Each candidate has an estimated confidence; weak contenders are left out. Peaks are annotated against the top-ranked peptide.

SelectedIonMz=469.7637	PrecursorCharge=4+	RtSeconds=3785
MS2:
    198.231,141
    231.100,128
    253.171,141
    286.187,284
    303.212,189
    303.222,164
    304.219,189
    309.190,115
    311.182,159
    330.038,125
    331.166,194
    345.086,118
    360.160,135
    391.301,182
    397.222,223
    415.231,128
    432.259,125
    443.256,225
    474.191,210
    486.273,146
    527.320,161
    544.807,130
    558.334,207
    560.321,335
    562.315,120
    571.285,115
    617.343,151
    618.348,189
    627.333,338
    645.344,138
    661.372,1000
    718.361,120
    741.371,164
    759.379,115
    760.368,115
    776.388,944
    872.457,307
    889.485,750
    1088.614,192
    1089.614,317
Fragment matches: int(TE) 231.100; y2-NH3 286.187; y2 303.212; y3-NH3 415.231; y3 432.259; int(TEIV) 443.256; y4-NH3 486.273; y10++ 544.807; y5 560.321; y6 661.372; y7-NH3 759.379; y7 776.388; y8-NH3 872.457; y8 889.485; y10 1088.614
Candidate: MTLTEIVAKIDTGAEKR
Reliability: highly likely, 90%
Modified residues: none | Calculated monoisotopic mass: 1875.0135 Da | Mass error: +6.5 ppm | Explained intensity: 54% | Bonds covered: 7 of 16 | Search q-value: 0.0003 | Residues the ladder does not order: M1-V7, A8-K9, G13-A14, K16-R17

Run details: Proteolysis: trypsin.